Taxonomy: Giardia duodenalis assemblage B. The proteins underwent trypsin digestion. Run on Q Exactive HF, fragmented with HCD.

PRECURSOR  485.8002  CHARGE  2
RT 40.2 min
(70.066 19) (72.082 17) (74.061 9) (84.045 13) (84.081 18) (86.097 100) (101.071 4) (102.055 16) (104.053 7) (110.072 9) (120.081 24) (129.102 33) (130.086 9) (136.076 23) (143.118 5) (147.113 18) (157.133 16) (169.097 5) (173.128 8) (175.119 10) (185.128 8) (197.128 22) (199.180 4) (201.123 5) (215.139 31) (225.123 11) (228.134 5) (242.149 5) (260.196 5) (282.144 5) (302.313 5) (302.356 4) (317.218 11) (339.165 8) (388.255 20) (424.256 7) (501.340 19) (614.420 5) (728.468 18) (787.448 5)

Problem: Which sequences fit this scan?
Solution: ELGGLIAGLK (firm, 99%)

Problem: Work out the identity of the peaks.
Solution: 84.05 Imm-E-H2O; 84.08 Imm-K-NH3; 86.10 Imm-L/I; 102.06 a1; 129.10 y1-H2O; 130.09 y1-NH3; 147.11 y1; 157.13 IA-CO internal; 185.13 IA internal; 215.14 a2; 225.12 b2-H2O; 228.13 LGG internal; 242.15 IAG internal; 260.20 y2; 282.14 b3-H2O; 317.22 y3; 339.17 b4-H2O; 388.26 y4; 501.34 y5; 614.42 y6; 728.47 y8